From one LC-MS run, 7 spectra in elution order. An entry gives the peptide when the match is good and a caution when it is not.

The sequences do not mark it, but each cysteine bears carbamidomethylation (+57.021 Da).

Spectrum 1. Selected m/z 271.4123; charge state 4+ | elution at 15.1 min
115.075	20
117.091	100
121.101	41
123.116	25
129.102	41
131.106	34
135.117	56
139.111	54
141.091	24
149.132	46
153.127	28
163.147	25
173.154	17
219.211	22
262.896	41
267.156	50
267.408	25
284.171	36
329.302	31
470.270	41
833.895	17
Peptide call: KKQDISVHK (prob. 0.90)
Mods: none; Precursor error: -4.0 ppm; Observed mass: 1081.620 Da
Ions assigned:
115.075	20 (unknown)
117.091	100 (unknown)
121.101	41 (unknown)
123.116	25 (unknown)
129.102	41 (b2²⁺)
131.106	34 (unknown)
135.117	56 (unknown)
139.111	54 (unknown)
141.091	24 (unknown)
149.132	46 (unknown)
153.127	28 (unknown)
163.147	25 (unknown)
173.154	17 (unknown)
219.211	22 (unknown)
262.896	41 (unknown)
267.156	50 (b7³⁺)
267.408	25 (unknown)
284.171	36 (y2)
329.302	31 (unknown)
470.270	41 (y4)
833.895	17 (unknown)

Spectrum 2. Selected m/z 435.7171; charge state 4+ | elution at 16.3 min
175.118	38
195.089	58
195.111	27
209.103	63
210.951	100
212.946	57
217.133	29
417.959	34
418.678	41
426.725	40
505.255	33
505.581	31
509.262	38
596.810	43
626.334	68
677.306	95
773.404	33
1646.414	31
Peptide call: no confident match
Observed mass: 1738.839 Da

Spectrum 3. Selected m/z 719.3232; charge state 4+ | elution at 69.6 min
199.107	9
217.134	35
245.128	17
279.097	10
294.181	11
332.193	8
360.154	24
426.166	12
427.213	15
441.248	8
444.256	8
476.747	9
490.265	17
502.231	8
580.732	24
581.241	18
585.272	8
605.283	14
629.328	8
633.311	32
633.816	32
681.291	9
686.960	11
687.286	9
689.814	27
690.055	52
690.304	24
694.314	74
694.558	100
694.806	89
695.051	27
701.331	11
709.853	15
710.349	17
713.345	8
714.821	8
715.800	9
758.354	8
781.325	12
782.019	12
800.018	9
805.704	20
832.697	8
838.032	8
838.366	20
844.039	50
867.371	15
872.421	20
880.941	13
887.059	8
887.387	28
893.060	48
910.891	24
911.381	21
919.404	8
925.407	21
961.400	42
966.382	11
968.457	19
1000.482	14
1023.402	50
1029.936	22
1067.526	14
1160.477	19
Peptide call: no confident match
Observed mass: 2873.264 Da

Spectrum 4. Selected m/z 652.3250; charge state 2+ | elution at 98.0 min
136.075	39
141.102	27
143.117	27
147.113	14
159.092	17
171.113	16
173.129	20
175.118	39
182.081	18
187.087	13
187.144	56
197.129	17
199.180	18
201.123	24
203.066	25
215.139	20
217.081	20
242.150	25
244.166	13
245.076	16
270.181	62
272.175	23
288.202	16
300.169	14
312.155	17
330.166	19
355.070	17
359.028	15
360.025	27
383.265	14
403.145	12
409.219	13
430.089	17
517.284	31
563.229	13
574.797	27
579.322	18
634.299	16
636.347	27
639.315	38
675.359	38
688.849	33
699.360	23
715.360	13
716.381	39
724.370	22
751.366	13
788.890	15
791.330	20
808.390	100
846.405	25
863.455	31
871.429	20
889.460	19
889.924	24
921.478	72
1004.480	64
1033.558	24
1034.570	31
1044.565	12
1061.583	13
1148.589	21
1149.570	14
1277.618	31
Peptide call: LWDDVMQAVAR (prob. 0.70)
Observed mass: 1302.635 Da
Ions assigned:
136.075	39 (unknown)
141.102	27 (unknown)
143.117	27 (unknown)
147.113	14 (unknown)
159.092	17 (Imm-W)
171.113	16 (unknown)
173.129	20 (unknown)
175.118	39 (y1)
182.081	18 (unknown)
187.087	13 (unknown)
187.144	56 (unknown)
197.129	17 (unknown)
199.180	18 (unknown)
201.123	24 (unknown)
203.066	25 (unknown)
215.139	20 (unknown)
217.081	20 (unknown)
242.150	25 (unknown)
244.166	13 (unknown)
245.076	16 (unknown)
270.181	62 (unknown)
272.175	23 (a2)
288.202	16 (unknown)
300.169	14 (b2)
312.155	17 (unknown)
330.166	19 (unknown)
355.070	17 (unknown)
359.028	15 (unknown)
360.025	27 (unknown)
383.265	14 (unknown)
403.145	12 (unknown)
409.219	13 (unknown)
430.089	17 (unknown)
517.284	31 (unknown)
563.229	13 (unknown)
574.797	27 (unknown)
579.322	18 (unknown)
634.299	16 (unknown)
636.347	27 (unknown)
639.315	38 (unknown)
675.359	38 (y6)
688.849	33 (unknown)
699.360	23 (unknown)
715.360	13 (unknown)
716.381	39 (unknown)
724.370	22 (unknown)
751.366	13 (unknown)
788.890	15 (unknown)
791.330	20 (unknown)
808.390	100 (unknown)
846.405	25 (unknown)
863.455	31 (unknown)
871.429	20 (unknown)
889.460	19 (y8)
889.924	24 (unknown)
921.478	72 (unknown)
1004.480	64 (y9)
1033.558	24 (unknown)
1034.570	31 (unknown)
1044.565	12 (unknown)
1061.583	13 (unknown)
1148.589	21 (unknown)
1149.570	14 (unknown)
1277.618	31 (unknown)
Another precursor seems to contribute: GVLLLGDAYNLR/2 at m/z 652.37, with b3 270.181, y2 288.202, b4 383.265, y5 636.347, y6 751.366, y7 808.390, y8 921.478

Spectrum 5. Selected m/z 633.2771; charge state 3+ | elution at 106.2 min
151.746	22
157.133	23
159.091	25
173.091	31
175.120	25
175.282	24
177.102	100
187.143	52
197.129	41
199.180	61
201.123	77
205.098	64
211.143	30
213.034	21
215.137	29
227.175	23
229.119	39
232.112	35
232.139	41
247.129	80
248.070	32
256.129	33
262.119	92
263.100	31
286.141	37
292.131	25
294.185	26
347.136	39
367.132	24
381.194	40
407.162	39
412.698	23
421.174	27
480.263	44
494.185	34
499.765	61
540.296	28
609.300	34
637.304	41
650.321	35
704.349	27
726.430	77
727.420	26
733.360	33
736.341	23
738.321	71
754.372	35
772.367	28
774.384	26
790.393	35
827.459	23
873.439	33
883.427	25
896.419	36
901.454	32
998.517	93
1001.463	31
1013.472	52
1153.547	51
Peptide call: no peptide assigned
Observed mass: 1896.809 Da

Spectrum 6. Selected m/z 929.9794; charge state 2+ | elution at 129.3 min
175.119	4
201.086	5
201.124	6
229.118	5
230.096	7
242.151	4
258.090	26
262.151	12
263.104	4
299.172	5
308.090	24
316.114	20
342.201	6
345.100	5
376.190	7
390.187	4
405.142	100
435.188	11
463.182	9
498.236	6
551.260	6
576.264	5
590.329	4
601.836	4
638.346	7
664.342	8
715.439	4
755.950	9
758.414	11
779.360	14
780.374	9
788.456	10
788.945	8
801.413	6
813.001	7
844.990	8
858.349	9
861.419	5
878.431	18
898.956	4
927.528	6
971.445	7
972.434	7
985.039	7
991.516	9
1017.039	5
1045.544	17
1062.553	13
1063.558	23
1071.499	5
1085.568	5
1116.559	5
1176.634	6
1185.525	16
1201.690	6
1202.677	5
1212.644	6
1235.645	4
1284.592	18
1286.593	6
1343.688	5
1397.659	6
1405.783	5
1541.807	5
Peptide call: no peptide assigned
Observed mass: 1857.944 Da
Part of the spectrum fits: AEDFIVDVINMDYGMK/2 at m/z 930.43, with b2 201.086, b3 316.114, b4 463.182, y4 498.236, b5 576.264, y7 858.349, b10 1116.559, y10 1185.525, y11 1284.592

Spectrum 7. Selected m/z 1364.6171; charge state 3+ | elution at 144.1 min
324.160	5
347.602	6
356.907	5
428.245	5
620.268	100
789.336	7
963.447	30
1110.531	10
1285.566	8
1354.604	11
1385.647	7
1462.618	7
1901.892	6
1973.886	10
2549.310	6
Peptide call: VELDADEDIFEDALETISISPSDMATSSFPFVPCDTK (prob. 0.60)
Observed mass: 4090.829 Da
Ions assigned:
324.160	5 (unknown)
347.602	6 (unknown)
356.907	5 (unknown)
428.245	5 (unknown)
620.268	100 (y5)
789.336	7 (unknown)
963.447	30 (y8)
1110.531	10 (y9)
1285.566	8 (unknown)
1354.604	11 (unknown)
1385.647	7 (y12)
1462.618	7 (b13)
1901.892	6 (unknown)
1973.886	10 (y18)
2549.310	6 (unknown)

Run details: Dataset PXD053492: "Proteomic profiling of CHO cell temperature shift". The sample was obtained from Cricetulus griseus. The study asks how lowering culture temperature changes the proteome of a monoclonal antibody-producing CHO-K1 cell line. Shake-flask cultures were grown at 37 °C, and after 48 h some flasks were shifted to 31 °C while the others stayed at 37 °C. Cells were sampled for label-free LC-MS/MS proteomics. Sample details: strain: CHO-K1 (monoclonal antibody producing); material: cells; medium: SFM-II; treatment: temperature shift to 31 °C. The enzyme used for digestion was trypsin. Spectra were acquired by HCD fragmentation; the instrument was Orbitrap Eclipse.